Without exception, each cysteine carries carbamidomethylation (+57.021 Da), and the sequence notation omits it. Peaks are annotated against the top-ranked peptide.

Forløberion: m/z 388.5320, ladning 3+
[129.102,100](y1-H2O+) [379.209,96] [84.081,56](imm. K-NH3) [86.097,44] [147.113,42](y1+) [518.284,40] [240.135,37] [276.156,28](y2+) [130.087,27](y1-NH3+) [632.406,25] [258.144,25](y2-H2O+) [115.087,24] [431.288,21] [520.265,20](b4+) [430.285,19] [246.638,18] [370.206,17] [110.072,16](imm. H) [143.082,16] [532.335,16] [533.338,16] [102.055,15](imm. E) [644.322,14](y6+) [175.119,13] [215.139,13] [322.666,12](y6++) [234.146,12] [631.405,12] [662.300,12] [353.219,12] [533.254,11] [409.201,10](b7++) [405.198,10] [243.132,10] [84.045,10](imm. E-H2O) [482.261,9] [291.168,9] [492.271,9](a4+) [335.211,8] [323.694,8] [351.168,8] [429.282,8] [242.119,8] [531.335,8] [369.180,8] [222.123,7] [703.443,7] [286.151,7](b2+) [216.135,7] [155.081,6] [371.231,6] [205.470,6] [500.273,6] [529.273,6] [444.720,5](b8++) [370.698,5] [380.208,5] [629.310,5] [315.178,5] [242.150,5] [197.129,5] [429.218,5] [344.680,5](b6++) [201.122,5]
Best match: REPHPAEAEK (confident, 99%)
Mass error: +0.9 ppm
Share of listed intensity explained: 38%
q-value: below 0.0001
From protein: Myelin expression factor 2 (MYEF2, Q9P2K5)
Taxon: Homo sapiens
Order taken from the database: R1-E2, P3-H4, P5-A6

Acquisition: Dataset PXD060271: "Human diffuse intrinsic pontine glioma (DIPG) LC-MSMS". Material from Homo sapiens was analysed. The sample: material: cells; extract: anti-Flag immunoprecipitation. Enzyme: trypsin. The instrument was Q Exactive HF, and the fragmentation method was HCD.